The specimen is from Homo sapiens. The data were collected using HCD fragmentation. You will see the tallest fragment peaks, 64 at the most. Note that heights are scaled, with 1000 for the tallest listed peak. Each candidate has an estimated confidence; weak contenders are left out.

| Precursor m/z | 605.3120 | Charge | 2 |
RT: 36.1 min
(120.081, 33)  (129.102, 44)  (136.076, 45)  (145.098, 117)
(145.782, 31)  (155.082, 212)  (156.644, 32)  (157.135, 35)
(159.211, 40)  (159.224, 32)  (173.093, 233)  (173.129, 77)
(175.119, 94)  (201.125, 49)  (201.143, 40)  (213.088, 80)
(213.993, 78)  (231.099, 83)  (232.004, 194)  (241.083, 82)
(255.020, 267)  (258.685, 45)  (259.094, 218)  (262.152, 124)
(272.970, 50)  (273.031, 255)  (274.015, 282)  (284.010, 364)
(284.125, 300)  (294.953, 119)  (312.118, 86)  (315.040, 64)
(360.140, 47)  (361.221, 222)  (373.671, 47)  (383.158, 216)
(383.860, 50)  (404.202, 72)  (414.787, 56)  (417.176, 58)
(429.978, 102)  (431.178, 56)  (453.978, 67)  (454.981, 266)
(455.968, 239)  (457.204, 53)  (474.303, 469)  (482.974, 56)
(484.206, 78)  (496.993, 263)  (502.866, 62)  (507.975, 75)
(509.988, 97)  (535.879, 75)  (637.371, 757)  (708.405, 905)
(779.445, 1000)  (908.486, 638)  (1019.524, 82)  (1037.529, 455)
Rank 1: ATEEAAYLVSR 99%
Elemental formula: C52H84N14O19
Protein: 5-phosphohydroxy-L-lysine phospho-lyase (PHYKPL, Q8IUZ5)
Measured neutral mass: 1208.609 Da
Order not shown by the fragments: A1-T2
Peak annotations:
ion	m/z
imm Y	136.076
a2	145.098
b2-H2O	155.082
b2	173.093
y1	175.119
int. TE-H2O	213.088
int. TE	231.099
int. EE-H2O	241.083
int. EE	259.094
y2	262.152
b3-H2O	284.125
int. TEE	360.140
y3	361.221
b4	431.178
y4	474.303
b5-H2O	484.206
y5	637.371
y6	708.405
y7	779.445
y8	908.486
y9-H2O	1019.524
y9	1037.529